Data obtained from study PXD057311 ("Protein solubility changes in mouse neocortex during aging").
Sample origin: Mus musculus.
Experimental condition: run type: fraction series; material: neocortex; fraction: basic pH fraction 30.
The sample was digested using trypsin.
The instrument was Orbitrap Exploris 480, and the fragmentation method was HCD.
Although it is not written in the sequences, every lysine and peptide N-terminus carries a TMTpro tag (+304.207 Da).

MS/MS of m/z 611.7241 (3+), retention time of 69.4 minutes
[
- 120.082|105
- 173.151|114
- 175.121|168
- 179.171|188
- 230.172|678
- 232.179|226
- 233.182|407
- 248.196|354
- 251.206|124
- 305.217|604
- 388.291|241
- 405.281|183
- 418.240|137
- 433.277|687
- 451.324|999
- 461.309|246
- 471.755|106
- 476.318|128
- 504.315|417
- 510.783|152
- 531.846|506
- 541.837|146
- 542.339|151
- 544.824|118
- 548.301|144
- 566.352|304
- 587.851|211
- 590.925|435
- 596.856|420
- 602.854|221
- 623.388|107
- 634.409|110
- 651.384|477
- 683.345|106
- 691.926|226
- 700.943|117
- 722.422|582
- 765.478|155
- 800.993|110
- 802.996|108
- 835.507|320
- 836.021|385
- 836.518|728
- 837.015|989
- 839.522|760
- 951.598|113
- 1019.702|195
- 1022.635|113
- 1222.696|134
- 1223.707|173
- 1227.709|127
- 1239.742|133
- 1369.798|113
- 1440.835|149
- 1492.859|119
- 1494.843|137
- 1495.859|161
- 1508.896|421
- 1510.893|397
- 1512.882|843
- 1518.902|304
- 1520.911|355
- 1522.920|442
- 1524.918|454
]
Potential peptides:
1. QAFALKDK [very high, 99%]
Formula: C66[13C]21H144N14[15N]6O21; Calculated monoisotopic mass: 1832.1342 Da; Error: +8.9 ppm; Explained intensity: 28%; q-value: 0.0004; Stretches of unproven order: none
Ions assigned:
y1 451.324
y2 566.352
y7++ 700.943
b1 433.277
b2 504.315
b3 651.384
b4 722.422
b5 835.507
b6++ 634.409
b7++ 691.926
a1 405.281
a2 476.318
a3 623.388
imm(F) 120.082
cleaved tag 305.217